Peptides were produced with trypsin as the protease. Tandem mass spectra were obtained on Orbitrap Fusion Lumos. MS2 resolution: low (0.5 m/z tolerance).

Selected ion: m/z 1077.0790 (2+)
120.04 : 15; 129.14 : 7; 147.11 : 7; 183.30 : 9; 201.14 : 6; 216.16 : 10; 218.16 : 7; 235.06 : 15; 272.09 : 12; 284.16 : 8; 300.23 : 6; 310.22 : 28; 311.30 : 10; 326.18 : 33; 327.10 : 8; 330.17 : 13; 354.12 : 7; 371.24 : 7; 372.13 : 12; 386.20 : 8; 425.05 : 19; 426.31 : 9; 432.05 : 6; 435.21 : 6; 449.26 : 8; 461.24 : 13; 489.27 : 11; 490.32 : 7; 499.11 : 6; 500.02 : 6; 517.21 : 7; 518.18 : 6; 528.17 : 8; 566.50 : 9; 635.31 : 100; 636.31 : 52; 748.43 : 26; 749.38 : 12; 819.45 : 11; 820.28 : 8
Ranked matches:
#1 FSITSQSGGGLVSLALPLDYK	90%
Modifications: none
Chemical formula: C98H157N23O31
Mass error: +0.9 ppm
Bond coverage: 8 of 20
Precursor neutral mass: 2152.143 Da
Residues the ladder does not order: F1-S2, I3-T4, S5-L14, P17-L18
Explained peaks:
120.04 : 15 unknown; 129.14 : 7 y_1-H2O; 147.11 : 7 y_1; 183.30 : 9 unknown; 201.14 : 6 unknown; 216.16 : 10 unknown; 218.16 : 7 unknown; 235.06 : 15 b_2; 272.09 : 12 unknown; 284.16 : 8 unknown; 300.23 : 6 unknown; 310.22 : 28 y_2; 311.30 : 10 unknown; 326.18 : 33 unknown; 327.10 : 8 unknown; 330.17 : 13 b_3-H2O; 354.12 : 7 unknown; 371.24 : 7 unknown; 372.13 : 12 unknown; 386.20 : 8 unknown; 425.05 : 19 y_3; 426.31 : 9 unknown; 432.05 : 6 unknown; 435.21 : 6 unknown; 449.26 : 8 b_4; 461.24 : 13 unknown; 489.27 : 11 unknown; 490.32 : 7 unknown; 499.11 : 6 unknown; 500.02 : 6 unknown; 517.21 : 7 unknown; 518.18 : 6 unknown; 528.17 : 8 unknown; 566.50 : 9 unknown; 635.31 : 100 y_5; 636.31 : 52 y_5 iso1; 748.43 : 26 y_6; 749.38 : 12 y_6 iso1; 819.45 : 11 y_7; 820.28 : 8 unknown